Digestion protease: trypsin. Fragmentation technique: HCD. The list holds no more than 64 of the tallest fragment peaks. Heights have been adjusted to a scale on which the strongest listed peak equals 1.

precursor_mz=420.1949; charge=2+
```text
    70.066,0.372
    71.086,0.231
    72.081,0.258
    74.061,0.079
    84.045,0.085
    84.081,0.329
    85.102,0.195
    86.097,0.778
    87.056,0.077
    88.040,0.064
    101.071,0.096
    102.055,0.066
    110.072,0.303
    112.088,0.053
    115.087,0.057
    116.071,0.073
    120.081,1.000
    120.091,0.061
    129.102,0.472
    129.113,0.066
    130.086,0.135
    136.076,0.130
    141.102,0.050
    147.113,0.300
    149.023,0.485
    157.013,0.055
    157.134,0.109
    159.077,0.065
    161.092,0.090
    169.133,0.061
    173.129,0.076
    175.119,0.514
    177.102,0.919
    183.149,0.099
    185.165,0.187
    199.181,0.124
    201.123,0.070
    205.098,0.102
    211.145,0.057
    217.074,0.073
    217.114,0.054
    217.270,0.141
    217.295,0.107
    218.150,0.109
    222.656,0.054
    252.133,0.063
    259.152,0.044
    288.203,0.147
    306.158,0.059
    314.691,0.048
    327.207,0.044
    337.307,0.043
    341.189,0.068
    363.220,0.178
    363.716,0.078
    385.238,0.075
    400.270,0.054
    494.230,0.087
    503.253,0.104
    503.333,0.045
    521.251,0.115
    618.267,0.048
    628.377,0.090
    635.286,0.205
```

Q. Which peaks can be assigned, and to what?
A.
y1: 175.119
y2: 306.158
y4: 521.251
y5: 635.286
b2: 205.098
y5-NH3: 618.267
a2: 177.102
imm. Q-NH3: 84.045
imm. N: 87.056
imm. Q: 101.071
imm. R-NH3: 112.088
imm. F: 120.081
imm. R: 129.113

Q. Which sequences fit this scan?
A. GFNSQMR
Assignment confidence: very likely, 85%

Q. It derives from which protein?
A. Baculoviral IAP repeat-containing protein 1a (Naip1, Q9QWK5), residues 52 to 58; the same sequence is also encoded elsewhere (other genes: 6).

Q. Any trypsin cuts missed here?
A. Zero.

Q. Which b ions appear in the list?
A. b2.